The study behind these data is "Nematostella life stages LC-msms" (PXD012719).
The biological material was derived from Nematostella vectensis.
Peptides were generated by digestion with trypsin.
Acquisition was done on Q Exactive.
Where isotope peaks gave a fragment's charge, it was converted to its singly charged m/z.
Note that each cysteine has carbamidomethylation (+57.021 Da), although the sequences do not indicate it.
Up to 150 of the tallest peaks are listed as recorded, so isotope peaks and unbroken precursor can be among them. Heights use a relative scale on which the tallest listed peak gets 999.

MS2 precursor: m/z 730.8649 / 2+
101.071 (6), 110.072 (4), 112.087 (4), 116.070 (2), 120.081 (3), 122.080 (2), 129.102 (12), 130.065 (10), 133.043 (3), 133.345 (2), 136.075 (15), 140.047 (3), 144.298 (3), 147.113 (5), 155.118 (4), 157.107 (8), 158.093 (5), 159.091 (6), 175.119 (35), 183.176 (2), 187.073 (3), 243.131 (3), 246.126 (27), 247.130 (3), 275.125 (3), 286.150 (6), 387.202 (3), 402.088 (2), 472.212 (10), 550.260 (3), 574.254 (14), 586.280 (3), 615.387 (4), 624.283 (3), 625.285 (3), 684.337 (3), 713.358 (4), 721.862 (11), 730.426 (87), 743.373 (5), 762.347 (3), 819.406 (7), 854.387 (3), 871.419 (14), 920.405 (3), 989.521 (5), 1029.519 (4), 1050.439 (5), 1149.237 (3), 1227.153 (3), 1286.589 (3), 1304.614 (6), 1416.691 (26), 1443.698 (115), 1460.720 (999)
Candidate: REGEGITQWTQR (confidence 90%)
Modified residues: none
Formula: C61H97N21O21
Theoretical neutral mass: 1459.7168 Da
Precursor mass error: -1.1 ppm
Intensity explained: 74%
Bond coverage: 7 of 11
From protein: HMG box domain-containing protein (NEMVEDRAFT_v1g88472, A7RP25)
Location: 134-145
Neutral mass: 1459.715 Da
Stretches of unproven order: G3-E4, G5-I6, W9-Q11
Peak assignments: 175.119 y_1+ | 819.406 y_6+ | 989.521 y_8+ | 1304.614 y_11+ | 286.150 b_2+ | 472.212 b_4+ | 743.373 b_7+ | 871.419 b_8+ | 1286.589 b_11+ | 157.107 y_1-H2O+ | 158.093 y_1-NH3+ | 387.202 y_3-NH3+ | 625.285 b_6-NH3+ | 854.387 b_8-NH3+ | 721.862 parent-H2O++ | 1460.720 parent+ | 101.071 imm(Q) | 112.087 imm(R-NH3) | 159.091 imm(W)